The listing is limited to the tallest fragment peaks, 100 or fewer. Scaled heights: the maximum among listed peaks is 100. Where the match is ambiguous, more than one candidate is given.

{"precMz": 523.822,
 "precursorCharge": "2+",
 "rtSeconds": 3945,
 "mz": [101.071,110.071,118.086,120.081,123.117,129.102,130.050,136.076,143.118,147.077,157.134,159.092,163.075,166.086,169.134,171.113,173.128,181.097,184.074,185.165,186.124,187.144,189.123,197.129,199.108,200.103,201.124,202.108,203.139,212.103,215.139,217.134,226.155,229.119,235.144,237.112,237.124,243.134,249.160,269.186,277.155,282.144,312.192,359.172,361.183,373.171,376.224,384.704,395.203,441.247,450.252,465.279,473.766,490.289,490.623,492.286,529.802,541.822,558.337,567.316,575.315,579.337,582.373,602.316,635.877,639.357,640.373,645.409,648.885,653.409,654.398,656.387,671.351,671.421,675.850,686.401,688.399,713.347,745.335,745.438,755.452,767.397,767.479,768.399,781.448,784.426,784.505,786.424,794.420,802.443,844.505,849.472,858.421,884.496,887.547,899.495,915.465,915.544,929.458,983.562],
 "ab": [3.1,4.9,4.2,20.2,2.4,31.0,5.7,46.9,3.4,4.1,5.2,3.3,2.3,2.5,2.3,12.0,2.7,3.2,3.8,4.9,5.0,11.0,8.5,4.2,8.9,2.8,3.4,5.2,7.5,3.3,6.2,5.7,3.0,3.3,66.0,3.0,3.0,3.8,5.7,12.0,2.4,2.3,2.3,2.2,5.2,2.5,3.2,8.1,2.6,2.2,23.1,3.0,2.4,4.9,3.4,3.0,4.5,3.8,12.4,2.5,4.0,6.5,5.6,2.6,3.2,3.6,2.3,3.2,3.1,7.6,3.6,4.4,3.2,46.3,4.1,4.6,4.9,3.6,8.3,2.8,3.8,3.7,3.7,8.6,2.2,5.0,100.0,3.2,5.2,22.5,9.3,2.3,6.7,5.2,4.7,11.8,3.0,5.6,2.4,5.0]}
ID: VYILRAQAI
Probability correct: 99%
Runners-up: none found
Modifications: none
Formula: C49H83N13O12
Explained intensity: 41%
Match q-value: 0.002
Protein match: Cadherin-6 (CDH6, P55285)
Taxon: Homo sapiens
Measured neutral mass: 1045.629 Da
Order not fixed by the main ion series: V1-Y2, A6-Q7
Fragment ions:
203.14,y2
558.34,y5
671.42,y6
784.51,y7
376.22,b3
645.41,b5
844.51,b7
915.54,b8
654.40,y6-NH3
767.48,y7-NH3
235.14,a2
887.55,a8
101.07,Imm-Q
136.08,Imm-Y

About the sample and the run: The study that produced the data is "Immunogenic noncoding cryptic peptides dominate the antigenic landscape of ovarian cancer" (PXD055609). The sample under study is from Homo sapiens. Sample details: clinical group: metastatic ovarian cancer; extract: HLA class I immunopeptidome. Keep in mind that nobody digested this sample with a protease before measuring it. Instrument: Orbitrap Eclipse (fragmentation by HCD).